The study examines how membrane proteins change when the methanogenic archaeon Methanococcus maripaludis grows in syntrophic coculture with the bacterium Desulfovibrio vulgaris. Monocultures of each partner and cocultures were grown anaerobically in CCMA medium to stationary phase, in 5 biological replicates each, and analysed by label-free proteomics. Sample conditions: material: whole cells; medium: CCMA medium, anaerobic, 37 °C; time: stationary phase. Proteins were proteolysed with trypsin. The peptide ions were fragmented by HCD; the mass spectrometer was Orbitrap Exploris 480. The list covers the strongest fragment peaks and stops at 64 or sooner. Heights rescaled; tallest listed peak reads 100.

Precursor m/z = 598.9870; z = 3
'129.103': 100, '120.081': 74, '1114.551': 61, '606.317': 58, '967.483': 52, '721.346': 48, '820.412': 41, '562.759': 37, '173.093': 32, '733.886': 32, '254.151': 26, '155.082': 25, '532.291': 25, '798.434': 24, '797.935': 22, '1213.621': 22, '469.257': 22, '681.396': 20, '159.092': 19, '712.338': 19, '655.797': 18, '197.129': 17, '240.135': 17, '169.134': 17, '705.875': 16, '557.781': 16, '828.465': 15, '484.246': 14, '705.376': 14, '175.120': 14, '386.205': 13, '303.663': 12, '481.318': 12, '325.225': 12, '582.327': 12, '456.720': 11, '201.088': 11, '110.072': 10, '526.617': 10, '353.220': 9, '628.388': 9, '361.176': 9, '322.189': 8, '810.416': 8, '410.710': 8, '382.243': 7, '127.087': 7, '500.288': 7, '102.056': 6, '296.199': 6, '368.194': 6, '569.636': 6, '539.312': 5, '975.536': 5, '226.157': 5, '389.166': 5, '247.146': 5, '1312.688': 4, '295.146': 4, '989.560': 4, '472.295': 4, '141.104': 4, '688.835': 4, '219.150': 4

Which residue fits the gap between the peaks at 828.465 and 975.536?
Observed difference: 147.071. Matching residue: phenylalanine (F). Residue mass: 147.068.

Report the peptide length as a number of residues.
15 residues in total.

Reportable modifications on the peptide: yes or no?
The answer is no.

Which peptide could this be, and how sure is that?
AEKGPVVFFVDHFFR
Match probability: 99%

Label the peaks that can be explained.
imm E: 102.056
imm H: 110.072
imm F: 120.081
int GP-CO: 127.087
int GP: 155.082
int PV-CO: 169.134
a2: 173.093
y1: 175.120
int PV: 197.129
b2: 201.088
int VF-CO: 219.150
int VF: 247.146
int GPV: 254.151
y4-NH3 2+: 295.146
int PVV: 296.199
y4 2+: 303.663
y2: 322.189
int GPVV: 353.220
y5 2+: 361.176
b4-H2O: 368.194
b4: 386.205
y6 2+: 410.710
y3: 469.257
y7 2+: 484.246
y13 3+: 532.291
y8 2+: 557.781
b6: 582.327
y4: 606.317
b7: 681.396
y11 2+: 705.376
y11 2+ isotope: 705.875
y5: 721.346
y12 2+: 733.886
y13 2+: 797.935
y13 2+ isotope: 798.434
y6: 820.412
b8: 828.465
y7: 967.483
b9: 975.536
y8: 1114.551
y9: 1213.621
y10: 1312.688